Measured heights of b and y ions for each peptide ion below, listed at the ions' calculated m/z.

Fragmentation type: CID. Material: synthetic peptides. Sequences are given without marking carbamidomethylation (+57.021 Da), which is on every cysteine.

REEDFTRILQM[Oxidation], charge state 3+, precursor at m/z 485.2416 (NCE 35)
777.429 : 10 y(6)
677.289 : 40 b(5)
676.381 : 20 y(5)
644.836 : 999 b(10)²⁺
580.807 : 639 b(9)²⁺
530.221 : 50 b(4)
524.265 : 140 b(8)²⁺
520.280 : 20 y(4)
467.723 : 110 b(7)²⁺
462.752 : 10 y(7)²⁺
407.196 : 40 y(3)
389.672 : 60 b(6)²⁺
389.218 : 10 y(6)²⁺
294.112 : 130 y(2)
166.053 : 130 y(1)

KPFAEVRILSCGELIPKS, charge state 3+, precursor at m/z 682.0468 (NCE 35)
1141.673 : 20 b(10)
1054.641 : 10 b(9)
958.519 : 290 y(17)²⁺
909.993 : 120 y(16)²⁺
905.998 : 10 b(16)²⁺
857.471 : 999 b(15)²⁺
836.459 : 60 y(15)²⁺
800.940 : 460 y(14)²⁺
744.387 : 130 b(13)²⁺
736.419 : 90 y(13)²⁺
672.372 : 60 b(6)
651.355 : 20 b(11)²⁺
608.834 : 20 y(11)²⁺
573.303 : 50 b(5)
557.366 : 20 y(5)
527.824 : 20 b(9)²⁺
444.282 : 10 y(4)
331.198 : 180 y(3)
226.155 : 100 b(2)

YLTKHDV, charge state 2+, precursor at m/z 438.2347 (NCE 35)
758.383 : 80 b(6)
712.399 : 90 y(6)
643.356 : 30 b(5)
599.315 : 999 y(5)
506.297 : 10 b(4)
498.267 : 60 y(4)
379.695 : 539 b(6)²⁺
378.202 : 50 b(3)
370.172 : 230 y(3)
356.703 : 90 y(6)²⁺
300.161 : 30 y(5)²⁺
277.155 : 260 b(2)
249.637 : 100 y(4)²⁺
233.113 : 100 y(2)

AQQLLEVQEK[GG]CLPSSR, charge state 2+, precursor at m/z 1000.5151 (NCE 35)
1825.911 : 30 b(15)
1800.927 : 10 y(14)
1738.879 : 30 b(14)
1672.869 : 70 y(13)
1651.847 : 20 b(13)
1559.785 : 260 y(12)
1554.794 : 639 b(12)
1446.701 : 549 y(11)
1441.710 : 110 b(11)
1317.658 : 500 y(10)
1281.680 : 180 b(10)
1218.590 : 719 y(9)
1090.531 : 400 y(8)
1039.542 : 160 b(9)
964.997 : 40 y(15)²⁺
961.488 : 420 y(7)
913.459 : 20 b(15)²⁺
910.499 : 120 b(8)
900.967 : 120 y(14)²⁺
869.943 : 10 b(14)²⁺
836.938 : 80 y(13)²⁺
826.427 : 20 b(13)²⁺
782.441 : 270 b(7)
780.396 : 40 y(12)²⁺
723.854 : 20 y(11)²⁺
719.350 : 480 y(6)
683.372 : 140 b(6)
659.333 : 20 y(10)²⁺
559.320 : 240 y(5)
554.330 : 110 b(5)
446.236 : 999 y(4)
441.246 : 90 b(4)
349.183 : 30 y(3)
328.162 : 40 b(3)

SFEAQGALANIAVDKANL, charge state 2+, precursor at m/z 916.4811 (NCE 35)
1586.817 : 210 b(16)
1515.780 : 60 b(15)
1468.812 : 40 y(15)
1397.775 : 60 y(14)
1387.685 : 120 b(14)
1272.658 : 350 b(13)
1269.716 : 360 y(13)
1212.695 : 150 y(12)
1173.590 : 220 b(12)
1141.658 : 350 y(11)
1102.553 : 390 b(11)
1028.573 : 569 y(10)
989.469 : 100 b(10)
957.536 : 370 y(9)
875.426 : 210 b(9)
872.965 : 130 y(17)²⁺
850.934 : 999 b(17)²⁺
843.493 : 899 y(8)
804.389 : 200 b(8)
799.431 : 100 y(16)²⁺
793.912 : 210 b(16)²⁺
758.394 : 70 b(15)²⁺
734.910 : 140 y(15)²⁺
730.409 : 619 y(7)
699.391 : 50 y(14)²⁺
691.305 : 140 b(7)
659.372 : 330 y(6)
635.362 : 20 y(13)²⁺
620.267 : 40 b(6)
571.332 : 30 y(11)²⁺
563.246 : 80 b(5)
560.304 : 370 y(5)
514.790 : 20 y(10)²⁺
479.272 : 10 y(9)²⁺
445.277 : 110 y(4)
435.187 : 70 b(4)
364.150 : 50 b(3)
317.182 : 20 y(3)

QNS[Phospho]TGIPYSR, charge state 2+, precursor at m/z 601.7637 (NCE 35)
960.419 : 20 y(8)
941.376 : 20 b(8)
793.420 : 50 y(7)
692.373 : 60 y(6)
681.260 : 90 b(6)
635.351 : 30 y(5)
568.176 : 50 b(5)
537.734 : 50 y(9)²⁺
522.267 : 999 y(4)
511.155 : 10 b(4)
480.713 : 20 y(8)²⁺
425.214 : 20 y(3)
410.107 : 20 b(3)
397.214 : 10 y(7)²⁺
262.151 : 30 y(2)
243.109 : 20 b(2)
175.119 : 20 y(1)

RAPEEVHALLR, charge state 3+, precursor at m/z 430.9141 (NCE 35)
708.452 : 20 y(6)
682.352 : 599 b(6)
609.383 : 330 y(5)
583.283 : 779 b(5)
567.817 : 40 y(10)²⁺
558.812 : 40 b(10)²⁺
532.298 : 90 y(9)²⁺
502.270 : 120 b(9)²⁺
472.324 : 999 y(4)
454.241 : 170 b(4)
445.728 : 200 b(8)²⁺
419.251 : 100 y(7)²⁺
410.209 : 629 b(7)²⁺
401.287 : 360 y(3)
354.729 : 529 y(6)²⁺
305.195 : 889 y(5)²⁺
292.145 : 10 b(5)²⁺
288.203 : 50 y(2)
228.146 : 20 b(2)
227.624 : 10 b(4)²⁺
201.147 : 10 y(3)²⁺
175.119 : 60 y(1)

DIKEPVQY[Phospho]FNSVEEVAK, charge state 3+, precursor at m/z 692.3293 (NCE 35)
1265.545 : 20 y(10)
1200.534 : 40 b(9)
1053.465 : 250 b(8)
1022.515 : 120 y(9)
980.477 : 40 y(16)²⁺
964.938 : 90 b(16)²⁺
929.419 : 340 b(15)²⁺
923.935 : 639 y(15)²⁺
879.885 : 80 b(14)²⁺
875.447 : 629 y(8)
859.887 : 190 y(14)²⁺
815.363 : 130 b(13)²⁺
810.436 : 200 b(7)
795.366 : 90 y(13)²⁺
761.404 : 509 y(7)
750.842 : 120 b(12)²⁺
701.308 : 60 b(11)²⁺
682.377 : 599 b(6)
674.372 : 999 y(6)
657.792 : 549 b(10)²⁺
633.276 : 180 y(10)²⁺
600.770 : 320 b(9)²⁺
583.309 : 30 b(5)
575.304 : 539 y(5)
527.236 : 549 b(8)²⁺
511.761 : 70 y(9)²⁺
486.256 : 110 b(4)
446.261 : 160 y(4)
438.227 : 40 y(8)²⁺
405.721 : 120 b(7)²⁺
381.206 : 20 y(7)²⁺
357.213 : 80 b(3)
317.218 : 80 y(3)
292.158 : 70 b(5)²⁺
288.155 : 20 y(5)²⁺
229.118 : 70 b(2)
223.634 : 20 y(4)²⁺
218.150 : 70 y(2)

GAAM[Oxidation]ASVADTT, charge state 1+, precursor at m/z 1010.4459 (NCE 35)
891.388 : 999 b(10)
882.387 : 90 y(9)
811.350 : 60 y(8)
790.340 : 400 b(9)
675.313 : 270 b(8)
664.315 : 30 y(7)
604.276 : 320 b(7)
593.278 : 70 y(6)
506.246 : 30 y(5)
505.208 : 60 b(6)
418.175 : 30 b(5)
347.138 : 10 b(4)

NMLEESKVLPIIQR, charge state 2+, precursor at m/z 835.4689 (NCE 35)
1495.819 : 40 b(13)
1424.847 : 30 y(12)
1367.760 : 40 b(12)
1311.763 : 180 y(11)
1254.676 : 60 b(11)
1182.720 : 280 y(10)
1141.592 : 20 b(10)
1053.678 : 360 y(9)
1044.539 : 370 b(9)
966.646 : 240 y(8)
931.455 : 310 b(8)
838.551 : 40 y(7)
778.447 : 80 y(13)²⁺
748.413 : 10 b(13)²⁺
739.482 : 709 y(6)
712.927 : 270 y(12)²⁺
704.292 : 100 b(6)
684.384 : 10 b(12)²⁺
656.385 : 100 y(11)²⁺
627.842 : 30 b(11)²⁺
626.398 : 999 y(5)
617.260 : 90 b(5)
591.864 : 50 y(10)²⁺
529.346 : 20 y(4)
527.343 : 20 y(9)²⁺
488.217 : 60 b(4)
416.262 : 60 y(3)
359.175 : 120 b(3)
303.178 : 30 y(2)
246.091 : 20 b(2)

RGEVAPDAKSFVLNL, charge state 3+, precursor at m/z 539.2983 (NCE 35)
796.395 : 50 b(8)
742.896 : 999 b(14)²⁺
725.358 : 40 b(7)
692.398 : 20 y(6)
685.875 : 360 b(13)²⁺
629.333 : 320 b(12)²⁺
579.799 : 90 b(11)²⁺
552.308 : 100 y(10)²⁺
513.278 : 260 b(5)
506.265 : 40 b(10)²⁺
462.749 : 40 b(9)²⁺
458.297 : 40 y(4)
446.269 : 20 y(8)²⁺
442.241 : 50 b(4)
398.701 : 20 b(8)²⁺
359.229 : 60 y(3)
343.172 : 10 b(3)
257.143 : 20 b(5)²⁺
246.145 : 90 y(2)

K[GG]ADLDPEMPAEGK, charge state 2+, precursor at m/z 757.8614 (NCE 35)
1368.610 : 10 b(12)
1311.589 : 80 b(11)
1272.578 : 30 y(12)
1201.541 : 190 y(11)
1182.546 : 20 b(10)
1111.509 : 10 b(9)
1086.514 : 130 y(10)
1014.456 : 390 b(8)
973.430 : 240 y(9)
883.416 : 80 b(7)
858.403 : 999 y(8)
657.320 : 569 b(5)
656.298 : 10 b(11)²⁺
632.307 : 130 y(6)
543.760 : 60 y(10)²⁺
542.293 : 130 b(4)
501.267 : 500 y(5)
429.209 : 100 b(3)
404.214 : 20 y(4)
333.177 : 20 y(3)
314.182 : 70 b(2)